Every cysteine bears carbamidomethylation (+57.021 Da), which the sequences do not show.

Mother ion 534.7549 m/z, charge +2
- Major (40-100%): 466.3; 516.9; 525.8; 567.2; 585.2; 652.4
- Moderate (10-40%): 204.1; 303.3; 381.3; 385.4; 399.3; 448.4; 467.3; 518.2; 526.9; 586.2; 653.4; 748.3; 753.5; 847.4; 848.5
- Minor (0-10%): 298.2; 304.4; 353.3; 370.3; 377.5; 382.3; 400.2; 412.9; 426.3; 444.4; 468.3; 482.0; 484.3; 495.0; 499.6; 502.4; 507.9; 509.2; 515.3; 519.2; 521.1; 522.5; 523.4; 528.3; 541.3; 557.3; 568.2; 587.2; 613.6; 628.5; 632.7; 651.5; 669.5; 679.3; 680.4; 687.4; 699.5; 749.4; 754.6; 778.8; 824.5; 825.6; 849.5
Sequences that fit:
- EDATWYVGK [high, 99%]
Mods: none | Calculated mass: 1067.4924 Da | Share of listed intensity explained: 60% | Backbone bonds with an ion: 6 of 8 | From protein: Ribosomal_protein_l35a_-_putative (LINF_100005600, A0A6L0XP56) | Residues: 65-73 | Protein's organism: Leishmania infantum | Precursor neutral mass: 1067.495 Da | Order taken from the database: E1-D2, G8-K9
Identified fragments: y2 (204.1), y3 (303.3), y4 (466.3), y5 (652.4), y6 (753.5), y7 (824.5), b3-H2O (298.2), b4-H2O (399.3), b5-H2O (585.2), b6-H2O (748.3), b7-H2O (847.4), precursor-H2O++ (525.8), b4-H2O iso1 (400.2), y4 iso1 (467.3), b5-H2O iso1 (586.2), y5 iso1 (653.4), b6-H2O iso1 (749.4), y6 iso1 (754.6), y7 iso1 (825.6), b7-H2O iso1 (848.5)

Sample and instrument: Organism of origin: Leishmania infantum. Recorded for this sample: material: promastigote cells; genotype: 3xmyc-mCherry::CUL1 tagged; treatment: anti-myc pull-down, bait CUL1; extract: anti-myc immunoprecipitate, on-bead tryptic digest. Enzymatic digestion was performed using trypsin. Mass spectrometer LTQ Orbitrap Velos, fragmentation CID. Low-resolution MS/MS; allow 0.5 m/z on fragment masses.